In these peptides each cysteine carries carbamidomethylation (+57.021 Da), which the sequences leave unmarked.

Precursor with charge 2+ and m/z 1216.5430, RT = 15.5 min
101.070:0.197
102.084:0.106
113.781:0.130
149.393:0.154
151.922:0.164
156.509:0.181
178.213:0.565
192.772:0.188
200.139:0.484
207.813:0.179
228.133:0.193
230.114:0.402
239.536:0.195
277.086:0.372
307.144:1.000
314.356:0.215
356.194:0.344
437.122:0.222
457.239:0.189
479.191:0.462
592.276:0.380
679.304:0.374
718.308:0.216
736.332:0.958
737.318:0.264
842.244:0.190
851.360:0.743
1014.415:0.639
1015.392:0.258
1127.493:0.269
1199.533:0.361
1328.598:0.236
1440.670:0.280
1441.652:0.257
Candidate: NLQTCM[+15.9949]EVLEALYDGSLGDCK (99%)
Monoisotopic mass: 2431.0705 Da | Precursor error: +0.4 ppm | Share of listed intensity explained: 66% | Bonds covered: 12 of 20 | Neutral mass: 2431.071 Da
What each peak is: {"Imm-Q": 101.070, "a2": 200.139, "b2": 228.133, "internal-QT": 230.114, "internal-M[+15.9949]E": 277.086, "y2": 307.144, "b3": 356.194, "b4": 457.239, "y4": 479.191, "y5": 592.276, "y6": 679.304, "y7-H2O": 718.308, "y7": 736.332, "y8": 851.360, "y9": 1014.415, "y10": 1127.493, "y13": 1440.670}

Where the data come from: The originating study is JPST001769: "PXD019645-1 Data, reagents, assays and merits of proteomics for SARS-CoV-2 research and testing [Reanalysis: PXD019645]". Protease for the digest: trypsin. Spectrometer: Orbitrap Fusion Lumos.